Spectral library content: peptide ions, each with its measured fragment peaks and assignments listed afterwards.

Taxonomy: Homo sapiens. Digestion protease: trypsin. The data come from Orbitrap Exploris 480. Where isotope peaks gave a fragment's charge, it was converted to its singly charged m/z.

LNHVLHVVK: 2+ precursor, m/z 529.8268
159.113, 8%
175.119, 8%
183.113, 13%
199.107, 5%
200.139, 6% (a2)
209.140, 10% (int(HV-CO))
211.108, 14% (b2-NH3)
216.098, 21%
228.134, 17% (b2)
228.171, 10% (y2-H2O)
237.135, 16% (int(HV))
244.093, 6%
246.091, 6%
246.181, 54% (y2)
251.150, 7% (int(LH))
252.109, 8% (int(NH))
287.135, 14%
288.203, 9%
293.677, 6%
315.130, 15%
343.708, 10%
345.249, 16% (y3)
347.183, 11% (b3-H2O)
348.165, 7% (b3-NH3)
349.193, 8% (b6-NH3++)
350.219, 25% (int(HVL))
357.706, 37% (b6++)
365.193, 47% (b3)
393.243, 12%
398.727, 8% (b7-NH3++)
407.240, 32% (b7++)
416.264, 100% (y7++)
436.267, 7% (a4)
442.777, 5%
447.230, 6% (b4-NH3)
449.288, 13% (int(VLHV))
456.259, 8%
456.775, 16% (b8++)
464.262, 22% (b4)
464.772, 9% (y8-NH3++)
473.285, 41% (y8++)
478.770, 7%
482.309, 21% (y4)
487.277, 7% (int(HVLH))
512.310, 16%
520.823, 14% (p-H2O++)
521.316, 59% (p-NH3++)
561.243, 42%
577.346, 15% (b5)
586.346, 11%
595.393, 44% (y5)
654.294, 6%
685.415, 8%
686.411, 10% (a6)
694.461, 49% (y6)
697.378, 8% (b6-NH3)
709.810, 8%
714.405, 34% (b6)
785.478, 7% (a7)
796.448, 7% (b7-NH3)
813.474, 24% (b7)
831.520, 39% (y7)
912.542, 21% (b8)
1121.481, 10%
Probability correct: 0.99